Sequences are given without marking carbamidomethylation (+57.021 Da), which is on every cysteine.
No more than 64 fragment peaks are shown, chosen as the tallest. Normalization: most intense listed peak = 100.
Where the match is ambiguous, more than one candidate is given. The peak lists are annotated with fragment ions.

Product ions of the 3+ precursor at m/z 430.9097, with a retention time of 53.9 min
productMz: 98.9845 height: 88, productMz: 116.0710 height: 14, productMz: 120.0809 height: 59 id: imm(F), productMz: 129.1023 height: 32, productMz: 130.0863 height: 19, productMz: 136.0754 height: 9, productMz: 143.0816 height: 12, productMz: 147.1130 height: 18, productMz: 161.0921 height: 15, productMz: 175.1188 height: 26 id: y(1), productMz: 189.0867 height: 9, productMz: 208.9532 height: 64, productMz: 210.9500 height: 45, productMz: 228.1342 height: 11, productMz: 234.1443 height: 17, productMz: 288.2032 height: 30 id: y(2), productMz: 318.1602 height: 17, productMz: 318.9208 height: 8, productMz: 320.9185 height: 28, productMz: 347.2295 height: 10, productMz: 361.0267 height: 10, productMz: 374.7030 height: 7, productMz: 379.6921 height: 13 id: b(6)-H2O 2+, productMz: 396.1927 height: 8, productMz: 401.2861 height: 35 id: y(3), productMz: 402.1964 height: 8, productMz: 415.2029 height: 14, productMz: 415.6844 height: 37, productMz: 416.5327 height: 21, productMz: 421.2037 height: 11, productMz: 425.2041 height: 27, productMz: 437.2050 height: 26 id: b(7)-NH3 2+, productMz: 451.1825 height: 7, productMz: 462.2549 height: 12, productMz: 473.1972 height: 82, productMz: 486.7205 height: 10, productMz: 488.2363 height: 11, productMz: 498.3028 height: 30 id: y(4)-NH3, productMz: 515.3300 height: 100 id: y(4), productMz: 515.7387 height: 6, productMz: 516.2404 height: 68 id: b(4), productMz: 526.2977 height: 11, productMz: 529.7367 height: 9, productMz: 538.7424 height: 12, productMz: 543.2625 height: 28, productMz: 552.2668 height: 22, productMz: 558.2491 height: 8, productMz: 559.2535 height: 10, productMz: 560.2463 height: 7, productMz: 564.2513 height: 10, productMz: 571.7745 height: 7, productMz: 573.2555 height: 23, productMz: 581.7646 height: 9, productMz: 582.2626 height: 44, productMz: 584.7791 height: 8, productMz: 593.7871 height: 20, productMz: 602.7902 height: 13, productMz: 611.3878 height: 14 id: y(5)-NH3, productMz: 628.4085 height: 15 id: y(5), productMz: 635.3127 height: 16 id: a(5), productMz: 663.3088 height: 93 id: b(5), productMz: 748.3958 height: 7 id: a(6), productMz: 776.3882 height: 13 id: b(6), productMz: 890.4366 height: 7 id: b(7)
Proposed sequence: TREEFLNLIR (prob. 99%)
Molecular formula: C57H95N17O17
Theoretical neutral mass: 1289.7092 Da
Precursor error: -1.5 ppm
Explained intensity: 37%
Backbone bonds with an ion: 6 of 9
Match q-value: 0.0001
From protein: GTP cyclohydrolase 1 (folE, Q55759)
Order not shown by the fragments: T1-E4

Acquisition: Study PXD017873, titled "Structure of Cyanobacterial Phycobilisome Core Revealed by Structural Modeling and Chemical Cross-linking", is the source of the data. The sample derives from Synechocystis sp. PCC 6803 substr. GT-S. Protease: trypsin. Mass spectrometer used: Q Exactive HF.